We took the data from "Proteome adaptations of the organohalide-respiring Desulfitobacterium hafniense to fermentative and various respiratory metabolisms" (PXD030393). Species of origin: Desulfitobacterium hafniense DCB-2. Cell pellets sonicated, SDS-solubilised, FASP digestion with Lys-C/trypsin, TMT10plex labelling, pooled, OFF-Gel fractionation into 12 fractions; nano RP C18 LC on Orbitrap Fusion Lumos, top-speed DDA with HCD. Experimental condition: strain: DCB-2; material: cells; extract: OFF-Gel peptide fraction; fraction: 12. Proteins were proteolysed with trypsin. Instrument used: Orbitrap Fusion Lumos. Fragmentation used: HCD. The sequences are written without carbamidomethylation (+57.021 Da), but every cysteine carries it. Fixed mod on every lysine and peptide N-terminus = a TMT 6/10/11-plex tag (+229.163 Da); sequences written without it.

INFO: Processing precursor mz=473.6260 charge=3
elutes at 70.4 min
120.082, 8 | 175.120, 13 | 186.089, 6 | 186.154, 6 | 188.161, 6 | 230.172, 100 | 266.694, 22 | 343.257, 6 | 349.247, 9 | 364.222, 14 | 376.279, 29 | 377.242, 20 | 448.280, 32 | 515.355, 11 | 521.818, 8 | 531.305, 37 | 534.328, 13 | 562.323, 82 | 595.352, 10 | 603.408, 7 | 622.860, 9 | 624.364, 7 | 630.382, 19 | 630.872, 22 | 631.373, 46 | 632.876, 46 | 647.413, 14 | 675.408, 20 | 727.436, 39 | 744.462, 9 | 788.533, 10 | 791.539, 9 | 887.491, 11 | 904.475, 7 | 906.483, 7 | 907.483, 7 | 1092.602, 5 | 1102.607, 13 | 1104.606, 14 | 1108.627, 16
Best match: FANLPDRK (firm)
Elemental formula: C59[13C]8H109N15[15N]2O16 | Theoretical neutral mass: 1417.8447 Da | Mass error: +8.1 ppm | Matched intensity: 60% | Cleavages seen: 7 of 7 | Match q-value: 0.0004 | Source protein: DEAD/DEAH box helicase domain protein (Dhaf_0631, B8FV51)
Peak assignments: 120.082: imm. F, 186.089: int AN, 230.172: cleaved tag, 266.694: y2++, 349.247: a1, 364.222: y4-NH3++, 376.279: y1, 377.242: b1, 448.280: b2, 515.355: y2-NH3, 521.818: y7++, 534.328: a3, 562.323: b3, 630.382: y3-NH3, 647.413: y3, 675.408: b4, 727.436: y4-NH3, 744.462: y4, 887.491: b6